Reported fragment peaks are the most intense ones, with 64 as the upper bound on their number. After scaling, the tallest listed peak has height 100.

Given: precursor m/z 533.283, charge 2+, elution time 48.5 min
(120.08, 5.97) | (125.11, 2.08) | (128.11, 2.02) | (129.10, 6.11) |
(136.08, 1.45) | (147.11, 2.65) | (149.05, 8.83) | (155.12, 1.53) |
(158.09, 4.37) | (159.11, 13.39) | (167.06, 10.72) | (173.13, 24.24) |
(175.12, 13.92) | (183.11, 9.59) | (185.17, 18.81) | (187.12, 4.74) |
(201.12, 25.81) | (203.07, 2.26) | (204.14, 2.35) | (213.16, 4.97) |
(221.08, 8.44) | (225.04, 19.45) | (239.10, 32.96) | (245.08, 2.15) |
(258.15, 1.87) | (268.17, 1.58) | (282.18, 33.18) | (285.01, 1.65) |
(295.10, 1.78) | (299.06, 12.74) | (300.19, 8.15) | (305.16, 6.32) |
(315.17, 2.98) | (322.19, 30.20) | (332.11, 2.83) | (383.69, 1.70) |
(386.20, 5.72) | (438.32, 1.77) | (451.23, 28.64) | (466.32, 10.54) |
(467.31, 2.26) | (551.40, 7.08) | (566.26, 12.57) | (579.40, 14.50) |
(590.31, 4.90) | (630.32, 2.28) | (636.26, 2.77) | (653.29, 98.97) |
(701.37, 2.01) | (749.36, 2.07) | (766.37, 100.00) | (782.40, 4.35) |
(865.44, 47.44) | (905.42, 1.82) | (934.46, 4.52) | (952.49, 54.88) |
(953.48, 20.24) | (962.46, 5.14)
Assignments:
175.12	y1
322.19	y2
451.23	y3
566.26	y4
653.29	y5
766.37	y6
383.69	y6 2+
865.44	y7
201.12	b2
300.19	b3
158.09	y1-NH3
305.16	y2-NH3
636.26	y5-NH3
749.36	y6-NH3
934.46	y8-H2O
183.11	b2-H2O
282.18	b3-H2O
173.13	a2
185.17	int(VI-CO)
203.07	int(SD)
213.16	int(VI)
245.08	int(DE)
332.11	int(SDE)
120.08	imm F
Peptide call: LSVISDEFR
ID confidence: 99%
Mods: none
Elemental formula: C47H76N12O16
Monoisotopic mass: 1064.5502 Da
Share of listed intensity explained: 64%
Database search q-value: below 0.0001
Protein: Dehydratase, IlvD/Edd family (BruAb2_0293, Q579F7)
Location: 401-409
Neutral mass: 1064.551 Da
Order not fixed by the main ion series: L1-S2

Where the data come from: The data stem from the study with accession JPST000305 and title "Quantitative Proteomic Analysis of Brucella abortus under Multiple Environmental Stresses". The sample originates from Brucella abortus. Recorded for this sample: strain: 104-M; material: cells. Proteins were subjected to digestion with trypsin. Acquired on Q Exactive.